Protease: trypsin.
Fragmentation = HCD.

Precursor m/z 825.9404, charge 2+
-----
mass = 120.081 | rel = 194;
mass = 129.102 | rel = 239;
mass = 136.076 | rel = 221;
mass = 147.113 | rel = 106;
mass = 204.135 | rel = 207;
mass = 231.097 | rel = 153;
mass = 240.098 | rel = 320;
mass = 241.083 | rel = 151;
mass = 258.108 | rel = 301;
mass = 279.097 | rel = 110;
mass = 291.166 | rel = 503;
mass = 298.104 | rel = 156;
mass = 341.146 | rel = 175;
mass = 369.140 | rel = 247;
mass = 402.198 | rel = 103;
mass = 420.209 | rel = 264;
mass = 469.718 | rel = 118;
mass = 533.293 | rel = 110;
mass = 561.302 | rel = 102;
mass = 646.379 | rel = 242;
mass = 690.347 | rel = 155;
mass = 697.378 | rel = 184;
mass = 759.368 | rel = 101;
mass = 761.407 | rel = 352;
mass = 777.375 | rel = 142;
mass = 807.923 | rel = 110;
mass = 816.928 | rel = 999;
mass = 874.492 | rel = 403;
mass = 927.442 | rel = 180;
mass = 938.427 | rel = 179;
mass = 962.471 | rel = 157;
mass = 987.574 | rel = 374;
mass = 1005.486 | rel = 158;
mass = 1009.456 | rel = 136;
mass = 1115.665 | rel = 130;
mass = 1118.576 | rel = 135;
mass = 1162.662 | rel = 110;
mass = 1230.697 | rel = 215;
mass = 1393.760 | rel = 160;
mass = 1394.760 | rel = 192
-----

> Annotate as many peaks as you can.
129.102	y1-H2O
136.076	imm. Y
147.113	y1
204.135	y2
240.098	b2-H2O
241.083	b2-NH3
258.108	b2
279.097	int. YD
291.166	y3
402.198	y4-H2O
420.209	y4
533.293	y5
646.379	y6
697.378	y12^2+
759.368	b6-H2O
761.407	y7
777.375	b6
816.928	precursor-H2O^2+
874.492	y8
987.574	y9
1005.486	b8
1115.665	y10
1118.576	b9
1230.697	y11
1393.760	y12
1394.760	y12 13C

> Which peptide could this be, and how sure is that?
1. EQYDKILDLIESGK [99%]

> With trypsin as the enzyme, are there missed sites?
Missed sites: 1, after K5.

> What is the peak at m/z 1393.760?
m/z 1393.760 is y12: the last 12 residues (YDKILDLIESGK), charge 1+.

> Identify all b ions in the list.
b2, b6, b8 and b9.